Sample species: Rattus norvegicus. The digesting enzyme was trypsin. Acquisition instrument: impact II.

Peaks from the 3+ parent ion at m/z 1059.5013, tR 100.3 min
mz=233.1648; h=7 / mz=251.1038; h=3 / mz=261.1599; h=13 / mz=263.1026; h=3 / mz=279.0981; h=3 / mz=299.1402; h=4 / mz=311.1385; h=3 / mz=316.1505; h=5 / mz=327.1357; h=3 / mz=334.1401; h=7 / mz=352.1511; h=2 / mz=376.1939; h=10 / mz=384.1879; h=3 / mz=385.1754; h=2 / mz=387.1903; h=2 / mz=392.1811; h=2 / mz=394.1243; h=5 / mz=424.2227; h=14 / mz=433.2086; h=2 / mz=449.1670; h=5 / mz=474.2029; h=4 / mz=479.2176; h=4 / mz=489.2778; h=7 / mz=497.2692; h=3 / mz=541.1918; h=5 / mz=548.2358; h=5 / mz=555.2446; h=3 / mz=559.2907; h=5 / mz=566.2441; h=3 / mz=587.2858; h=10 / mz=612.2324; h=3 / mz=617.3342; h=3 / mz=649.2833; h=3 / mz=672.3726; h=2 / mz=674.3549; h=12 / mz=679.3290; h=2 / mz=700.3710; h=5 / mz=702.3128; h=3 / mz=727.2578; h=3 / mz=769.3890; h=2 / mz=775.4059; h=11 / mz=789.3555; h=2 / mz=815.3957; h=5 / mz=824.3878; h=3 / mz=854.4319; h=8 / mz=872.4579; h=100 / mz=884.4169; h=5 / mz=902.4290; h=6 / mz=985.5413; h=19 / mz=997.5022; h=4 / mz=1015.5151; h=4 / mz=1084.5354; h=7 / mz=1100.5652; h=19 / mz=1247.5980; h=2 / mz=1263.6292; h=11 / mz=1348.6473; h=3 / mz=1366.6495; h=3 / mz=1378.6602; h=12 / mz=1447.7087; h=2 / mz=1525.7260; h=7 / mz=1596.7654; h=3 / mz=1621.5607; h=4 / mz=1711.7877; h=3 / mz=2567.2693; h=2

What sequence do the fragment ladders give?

The neutral mass calculated from the precursor m/z 1059.5013 and charge 3+ is 3175.482 Da.

y series, C-terminal end first, starting from the mass of water plus a proton (19.018):
y? 376.1939: +357.1761 = a gap (residues unknown)
y? 489.2778: +113.0839 = L/I
y? 617.3342: +128.0564 = Q
y? 674.3549: +57.0207 = G
y? 775.4059: +101.0510 = T
y? 872.4579: +97.0520 = P
y? 985.5413: +113.0834 = L/I
y? 1100.5652: +115.0239 = D
y? 1263.6292: +163.0640 = Y
y? 1378.6602: +115.0310 = D
y? 1525.7260: +147.0658 = F
y? 1596.7654: +71.0394 = A
y? 1711.7877: +115.0223 = D
Step from the last y ion to MH+: 1464.70 = a gap (residues unknown)

b fragments, read from the N-terminus, starting with one proton (1.007):
b2 261.1599: +260.1526 = maybe F + L/I; order not shown
b3 424.2227: +163.0628 = Y
b4 587.2858: +163.0631 = Y
b5 700.3710: +113.0852 = L/I
b6 815.3957: +115.0247 = D
b7 902.4290: +87.0333 = S
b8 1015.5151: +113.0861 = L/I
b? 1366.6495: +351.1344 = a gap (residues unknown)

Joining the ladders at b 1366.6495 and y 1711.7877: 99.06 = V

From these steps alone: [gap 260.1526]YYLDSL[gap 351.1344]VDAFDYDLPTGQL[gap 357.1761]. Leu and Ile weigh the same, so both are written L.

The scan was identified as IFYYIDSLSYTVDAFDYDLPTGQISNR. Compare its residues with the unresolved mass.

Gap 260.1526 -> IF (260.152)
Gap 351.1344 -> SYT (351.143)
Gap 357.1761 -> SNR (357.176)
Whole peptide: calculated 3175.503 Da, measured 3175.482.

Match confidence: 99%
Labelled peaks: 376.1939 [y3] | 489.2778 [y4] | 617.3342 [y5] | 674.3549 [y6] | 775.4059 [y7] | 872.4579 [y8] | 985.5413 [y9] | 1100.5652 [y10] | 1263.6292 [y11] | 1378.6602 [y12] | 1525.7260 [y13] | 1596.7654 [y14] | 1711.7877 [y15] | 261.1599 [b2] | 424.2227 [b3] | 587.2858 [b4] | 700.3710 [b5] | 815.3957 [b6] | 902.4290 [b7] | 1015.5151 [b8] | 1366.6495 [b11] | 884.4169 [b7-H2O] | 997.5022 [b8-H2O] | 1084.5354 [b9-H2O] | 1247.5980 [b10-H2O] | 1348.6473 [b11-H2O] | 1447.7087 [b12-H2O] | 233.1648 [a2] | 559.2907 [a4] | 672.3726 [a5] | 251.1038 [internal-SY] | 263.1026 [internal-FD] | 279.0981 [internal-DY] | 299.1402 [internal-YY-CO] | 311.1385 [internal-FY] | 316.1505 [internal-IDS] | 327.1357 [internal-YY] | 334.1401 [internal-DAF] | 352.1511 [internal-SYT] | 384.1879 [internal-PTGQ] | 387.1903 [internal-TVDA] | 392.1811 [internal-YID] | 394.1243 [internal-DYD] | 433.2086 [internal-VDAF] | 449.1670 [internal-DAFD] | 474.2029 [internal-FYY] | 497.2692 [internal-PTGQI] | 541.1918 [internal-FDYD] | 555.2446 [internal-YYID]